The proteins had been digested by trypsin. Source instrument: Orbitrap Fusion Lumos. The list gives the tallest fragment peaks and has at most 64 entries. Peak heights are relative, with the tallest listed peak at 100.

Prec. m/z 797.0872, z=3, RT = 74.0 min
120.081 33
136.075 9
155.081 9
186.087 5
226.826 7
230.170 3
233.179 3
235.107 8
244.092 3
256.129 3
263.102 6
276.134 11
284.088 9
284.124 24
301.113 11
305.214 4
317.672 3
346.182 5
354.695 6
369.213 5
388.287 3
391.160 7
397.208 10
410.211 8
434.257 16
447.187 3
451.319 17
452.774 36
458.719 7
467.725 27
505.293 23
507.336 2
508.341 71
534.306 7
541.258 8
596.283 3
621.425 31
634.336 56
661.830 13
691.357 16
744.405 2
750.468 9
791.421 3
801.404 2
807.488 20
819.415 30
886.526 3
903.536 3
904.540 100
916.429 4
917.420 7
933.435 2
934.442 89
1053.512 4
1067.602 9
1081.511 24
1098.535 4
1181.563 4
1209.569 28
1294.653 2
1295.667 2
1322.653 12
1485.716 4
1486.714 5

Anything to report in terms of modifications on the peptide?
Yes, it is modified: a TMTpro tag on the N-terminus and a TMTpro tag on K16.

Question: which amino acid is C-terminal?
K (lysine).

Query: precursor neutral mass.
2388.240 Da; that is (m/z − 1.00728) times 3.

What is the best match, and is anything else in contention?
[+304.2071]-EAEGQDFQLYPGELGK[+304.2071]
Probability: 99%

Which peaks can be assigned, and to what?
904.540 is y6 | 934.442 is b6 | 508.341 is y2 | 634.336 is b3 | 452.774 is y6(2+) | 120.081 is imm. F | 621.425 is y3 | 819.415 is b5 | 1209.569 is b8 | 1081.511 is b7 | 284.124 is int PGE | 505.293 is b2 | 807.488 is y5 | 451.319 is y1 | 434.257 is b1 | 691.357 is b4 | 1322.653 is b9 | 301.113 is int GQD | 276.134 is int FQ | 397.208 is int PGEL | 1067.602 is y7 | 136.075 is imm. Y | 750.468 is y4 | 155.081 is int PG | 235.107 is int DF-CO | 534.306 is y7(2+) | 391.160 is int QDF | 917.420 is b6-NH3 | 263.102 is int DF | 1486.714 is b10 isotope | 186.087 is int GQ | 1485.716 is b10 | 1053.512 is a7 | 305.214 is cleaved tag | 916.429 is b6-H2O | 791.421 is a5 | 244.092 is int QD | 886.526 is y6-H2O | 447.187 is int YPGE | 1295.667 is a9 isotope | 801.404 is b5-H2O | 1294.653 is a9